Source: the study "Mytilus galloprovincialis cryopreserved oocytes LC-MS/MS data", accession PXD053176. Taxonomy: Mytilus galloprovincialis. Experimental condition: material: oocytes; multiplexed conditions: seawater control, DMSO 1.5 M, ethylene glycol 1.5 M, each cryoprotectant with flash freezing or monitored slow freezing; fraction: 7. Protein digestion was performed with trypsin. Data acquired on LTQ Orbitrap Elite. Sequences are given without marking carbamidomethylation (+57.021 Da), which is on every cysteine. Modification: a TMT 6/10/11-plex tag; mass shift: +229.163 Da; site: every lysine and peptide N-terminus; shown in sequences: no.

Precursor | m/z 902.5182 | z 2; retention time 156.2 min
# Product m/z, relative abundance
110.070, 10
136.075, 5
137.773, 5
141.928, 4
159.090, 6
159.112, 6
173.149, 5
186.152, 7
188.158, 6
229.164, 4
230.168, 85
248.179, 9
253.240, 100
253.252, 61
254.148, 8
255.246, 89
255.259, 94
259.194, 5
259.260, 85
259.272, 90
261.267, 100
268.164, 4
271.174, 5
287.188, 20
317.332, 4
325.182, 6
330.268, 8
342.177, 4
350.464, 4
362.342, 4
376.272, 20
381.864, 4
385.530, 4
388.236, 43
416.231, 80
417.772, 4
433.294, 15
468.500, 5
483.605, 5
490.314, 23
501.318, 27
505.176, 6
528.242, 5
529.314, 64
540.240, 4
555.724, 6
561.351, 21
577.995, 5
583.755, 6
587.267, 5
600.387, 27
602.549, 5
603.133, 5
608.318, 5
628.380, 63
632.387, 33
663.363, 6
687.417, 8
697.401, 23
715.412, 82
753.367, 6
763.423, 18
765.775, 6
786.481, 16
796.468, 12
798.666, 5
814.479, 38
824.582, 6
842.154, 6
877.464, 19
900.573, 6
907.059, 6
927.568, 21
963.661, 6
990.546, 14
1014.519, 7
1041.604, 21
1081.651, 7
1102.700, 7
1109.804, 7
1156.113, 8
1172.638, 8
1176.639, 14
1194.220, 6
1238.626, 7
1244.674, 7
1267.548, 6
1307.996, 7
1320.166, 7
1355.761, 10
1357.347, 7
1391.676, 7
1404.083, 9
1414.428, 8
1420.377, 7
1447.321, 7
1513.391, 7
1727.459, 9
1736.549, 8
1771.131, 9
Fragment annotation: tag ion 230.168; b5 715.412; b2 416.231; b3 529.314; b4 628.380; a2 388.236; b6 814.479; y5 632.387; a3 501.318; a4 600.387; y3 490.314; b5-H2O 697.401; y4 561.351; b7 927.568; b8 1041.604; b1 287.188; y1 376.272; y7 877.464; y6 763.423; a6 786.481; y2 433.294; y10 1176.639; y8 990.546; b6-H2O 796.468; a5 687.417; b9 1172.638; a1 259.194
Best match: GELVSVLNMAAGGK (very strong, 99%)
PTMs: only the fixed ones | Molecular formula: C73[13C]8H140N18[15N]2O23S | Theoretical neutral mass: 1803.0330 Da | Precursor error: -6.2 ppm | Cleavages seen: 13 of 13 | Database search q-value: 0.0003 | Residues the ladder does not order: none